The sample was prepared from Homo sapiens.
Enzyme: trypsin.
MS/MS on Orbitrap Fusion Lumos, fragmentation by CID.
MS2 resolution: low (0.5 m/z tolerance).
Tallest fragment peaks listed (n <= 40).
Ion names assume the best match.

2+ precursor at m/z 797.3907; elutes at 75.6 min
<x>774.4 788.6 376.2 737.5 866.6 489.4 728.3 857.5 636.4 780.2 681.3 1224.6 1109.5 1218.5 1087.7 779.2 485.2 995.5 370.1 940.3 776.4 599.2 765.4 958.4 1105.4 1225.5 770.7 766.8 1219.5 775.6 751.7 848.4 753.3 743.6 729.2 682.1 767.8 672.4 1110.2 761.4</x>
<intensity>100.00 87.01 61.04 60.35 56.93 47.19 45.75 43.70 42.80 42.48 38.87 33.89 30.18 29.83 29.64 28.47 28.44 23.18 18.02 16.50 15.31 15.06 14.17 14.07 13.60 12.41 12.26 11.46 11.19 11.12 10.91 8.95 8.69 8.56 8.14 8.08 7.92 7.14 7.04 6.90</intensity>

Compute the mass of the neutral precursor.
It comes to 1592.767 Da, via (m/z − 1.00728) × 2.

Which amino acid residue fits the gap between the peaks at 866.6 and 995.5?
The gap equals 128.9 and corresponds to glutamate (E), which has a residue mass of 129.0.

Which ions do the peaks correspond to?
376.2	y1 +K[TMT6plex]
636.4	y3 +ME
866.6	y5 +DD
995.5	y6 +E
1109.5	y7 +N
485.2	b4
599.2	b5 +N
728.3	b6 +E
958.4	b8 +DD
1218.5	b10 +ME
848.4	y5-H2O
940.3	b8-H2O
788.6	parent-H2O++
729.2	b6 M+1
1219.5	b10 M+1

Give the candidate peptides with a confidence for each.
RNTLNEDDMEK[TMT6plex]
Certainty: firm

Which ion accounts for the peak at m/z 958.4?
The m/z 958.4 peak is b8, meaning the first 8 residues (RNTLNEDD), charge 1+.

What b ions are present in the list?
b4, b5, b6, b8 and b10.

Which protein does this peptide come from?
HEAT repeat-containing protein 5B (HEATR5B, Q9P2D3), residues 1680 to 1690.